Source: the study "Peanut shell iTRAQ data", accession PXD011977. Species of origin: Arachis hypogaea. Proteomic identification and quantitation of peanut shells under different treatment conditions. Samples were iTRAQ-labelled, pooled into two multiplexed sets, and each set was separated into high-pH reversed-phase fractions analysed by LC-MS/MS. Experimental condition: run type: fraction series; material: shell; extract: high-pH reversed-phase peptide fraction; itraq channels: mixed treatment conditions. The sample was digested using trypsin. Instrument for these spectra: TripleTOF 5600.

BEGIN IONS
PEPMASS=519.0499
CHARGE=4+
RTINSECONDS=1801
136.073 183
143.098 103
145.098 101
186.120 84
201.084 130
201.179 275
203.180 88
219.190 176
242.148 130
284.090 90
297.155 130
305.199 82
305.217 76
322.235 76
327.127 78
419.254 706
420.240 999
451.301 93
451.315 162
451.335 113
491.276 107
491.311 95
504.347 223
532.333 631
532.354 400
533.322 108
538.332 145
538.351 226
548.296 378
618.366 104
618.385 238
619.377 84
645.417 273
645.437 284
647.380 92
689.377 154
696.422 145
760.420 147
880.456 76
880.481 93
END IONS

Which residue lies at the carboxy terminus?
K = lysine.

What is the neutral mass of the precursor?
It is 2072.170 Da, since (m/z − 1.00728) × 4 gives that value.

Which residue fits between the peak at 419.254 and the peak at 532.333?
That is a gap of 113.079, so it matches leucine or isoleucine (L/I) (residue mass 113.084).

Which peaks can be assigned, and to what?
451.315 y1 +K(+304.21), 538.351 y2 +S, 305.199 y3²⁺ +A, 696.422 y4 +S, 419.254 b1 +(+304.21)-N, 532.333 b2 +L, 645.417 b3 +I, 504.347 a2

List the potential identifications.
- (+304.21)-NLILQGDATFSASK(+304.21) (0.99)

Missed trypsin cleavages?
Count: 0.